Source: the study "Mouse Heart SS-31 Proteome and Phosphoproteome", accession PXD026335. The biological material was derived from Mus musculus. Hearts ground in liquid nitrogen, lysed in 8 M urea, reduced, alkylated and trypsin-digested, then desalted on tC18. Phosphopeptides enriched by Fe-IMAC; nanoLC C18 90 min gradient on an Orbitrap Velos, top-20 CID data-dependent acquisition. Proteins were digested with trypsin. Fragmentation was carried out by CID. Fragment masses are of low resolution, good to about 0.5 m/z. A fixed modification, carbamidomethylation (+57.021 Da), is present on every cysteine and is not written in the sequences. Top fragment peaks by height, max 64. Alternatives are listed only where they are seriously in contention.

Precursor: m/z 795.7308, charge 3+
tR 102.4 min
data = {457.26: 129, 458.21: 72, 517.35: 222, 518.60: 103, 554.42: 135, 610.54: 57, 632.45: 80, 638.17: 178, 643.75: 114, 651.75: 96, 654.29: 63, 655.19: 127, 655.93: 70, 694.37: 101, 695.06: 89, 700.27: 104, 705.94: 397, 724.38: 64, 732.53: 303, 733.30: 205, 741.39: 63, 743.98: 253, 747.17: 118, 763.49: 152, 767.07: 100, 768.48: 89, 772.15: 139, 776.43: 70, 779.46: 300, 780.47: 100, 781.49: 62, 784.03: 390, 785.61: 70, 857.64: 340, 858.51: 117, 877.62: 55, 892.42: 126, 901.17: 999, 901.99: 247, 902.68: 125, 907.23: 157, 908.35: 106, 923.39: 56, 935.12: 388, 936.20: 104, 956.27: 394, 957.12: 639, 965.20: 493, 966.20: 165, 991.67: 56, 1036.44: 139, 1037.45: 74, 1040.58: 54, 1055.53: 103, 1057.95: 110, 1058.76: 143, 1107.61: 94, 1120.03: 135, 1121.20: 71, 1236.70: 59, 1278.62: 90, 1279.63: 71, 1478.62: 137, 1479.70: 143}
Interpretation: [+27.9949]-ELWQSIHNLEAEKFDLQEK [probable]
Modifications: formylation on the N-terminus | Bond coverage: 14 of 18 | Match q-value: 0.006 | From protein: Troponin T, cardiac muscle (Tnnt2, P50752) | Position in protein: 248-266 | Taxon: Mus musculus | Measured neutral mass: 2384.171 Da | Order taken from the database: E1-L2, I6-H7, N8-L9, A11-E12
Labelled peaks: 517.35 (y4), 632.45 (y5), 779.46 (y6), 907.23 (y7), 1107.61 (y9), 554.42 (y9^2), 1236.70 (y10), 732.53 (y12^2), 857.64 (y14^2), 901.17 (y15^2), 965.20 (y16^2), 643.75 (y16^3), 1057.95 (y17^2), 705.94 (y17^3), 457.26 (b3), 1278.62 (b10), 1478.62 (b12), 877.62 (b14^2), 935.12 (b15^2), 991.67 (b16^2), 1055.53 (b17^2), 1120.03 (b18^2), 747.17 (b18^3), 654.29 (b5-H2O), 655.19 (b5-NH3), 518.60 (b8^2 or y8^2), 1036.44 (y8 or b8), 780.47 (y6 13C), 908.35 (y7 13C), 1279.63 (b10 13C), 1479.70 (b12 13C)